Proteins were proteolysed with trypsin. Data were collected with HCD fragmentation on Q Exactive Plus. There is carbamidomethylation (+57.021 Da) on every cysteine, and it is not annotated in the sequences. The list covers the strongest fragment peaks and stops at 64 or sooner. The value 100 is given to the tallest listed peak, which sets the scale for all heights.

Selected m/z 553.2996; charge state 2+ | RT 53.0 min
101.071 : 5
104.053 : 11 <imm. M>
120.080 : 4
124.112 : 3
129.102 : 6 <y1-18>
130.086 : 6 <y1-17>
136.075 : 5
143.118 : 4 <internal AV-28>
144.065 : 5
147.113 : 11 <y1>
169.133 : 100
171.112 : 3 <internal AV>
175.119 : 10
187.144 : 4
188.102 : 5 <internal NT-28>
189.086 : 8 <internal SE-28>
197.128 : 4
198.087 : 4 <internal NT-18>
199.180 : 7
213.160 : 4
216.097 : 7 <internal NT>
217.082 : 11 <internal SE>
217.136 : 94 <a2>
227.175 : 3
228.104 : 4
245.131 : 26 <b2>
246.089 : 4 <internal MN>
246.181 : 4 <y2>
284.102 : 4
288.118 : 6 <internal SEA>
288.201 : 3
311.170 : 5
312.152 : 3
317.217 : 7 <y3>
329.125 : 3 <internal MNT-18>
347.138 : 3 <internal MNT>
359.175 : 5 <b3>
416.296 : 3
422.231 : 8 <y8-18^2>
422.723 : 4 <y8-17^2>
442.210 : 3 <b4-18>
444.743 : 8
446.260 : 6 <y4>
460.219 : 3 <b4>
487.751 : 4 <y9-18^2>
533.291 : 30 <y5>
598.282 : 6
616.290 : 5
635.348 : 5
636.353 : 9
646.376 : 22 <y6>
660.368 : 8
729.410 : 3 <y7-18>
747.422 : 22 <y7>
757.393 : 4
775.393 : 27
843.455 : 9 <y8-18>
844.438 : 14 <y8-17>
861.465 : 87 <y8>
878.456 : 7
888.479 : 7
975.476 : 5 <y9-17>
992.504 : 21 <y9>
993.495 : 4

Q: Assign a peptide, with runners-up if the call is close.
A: LMNTISEAVK (prob. 0.99)